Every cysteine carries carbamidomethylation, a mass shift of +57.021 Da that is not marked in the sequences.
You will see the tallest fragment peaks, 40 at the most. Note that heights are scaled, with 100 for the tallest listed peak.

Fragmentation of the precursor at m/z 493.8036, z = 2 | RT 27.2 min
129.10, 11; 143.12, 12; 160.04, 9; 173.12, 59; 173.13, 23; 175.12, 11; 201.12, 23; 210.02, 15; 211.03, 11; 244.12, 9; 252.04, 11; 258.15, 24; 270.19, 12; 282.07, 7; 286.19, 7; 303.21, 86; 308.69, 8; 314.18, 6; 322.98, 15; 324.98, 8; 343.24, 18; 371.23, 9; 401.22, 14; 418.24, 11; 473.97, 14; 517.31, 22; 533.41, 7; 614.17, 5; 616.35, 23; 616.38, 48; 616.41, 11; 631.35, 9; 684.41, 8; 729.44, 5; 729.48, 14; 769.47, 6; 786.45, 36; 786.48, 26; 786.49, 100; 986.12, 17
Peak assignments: 175.12 [y1+ +R]; 303.21 [y2+ +K]; 418.24 [y3+ +D]; 517.31 [y4+ +V]; 616.38 [y5+ +V]; 308.69 [y5++]; 786.48 [y7+ +GI]; 201.12 [b2+ +SI]; 258.15 [b3+ +G]; 371.23 [b4+ +I]; 286.19 [y2-NH3+]; 401.22 [y3-NH3+]; 343.24 [a4+]
Candidate: SIGIVVDKR (almost certain, 99%)
Precursor error: +0.6 ppm; Share of listed intensity explained: 40%; Bond coverage: 7 of 8; Precursor neutral mass: 985.593 Da; Order not shown by the fragments: S1-I2

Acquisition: Proteolysis: trypsin.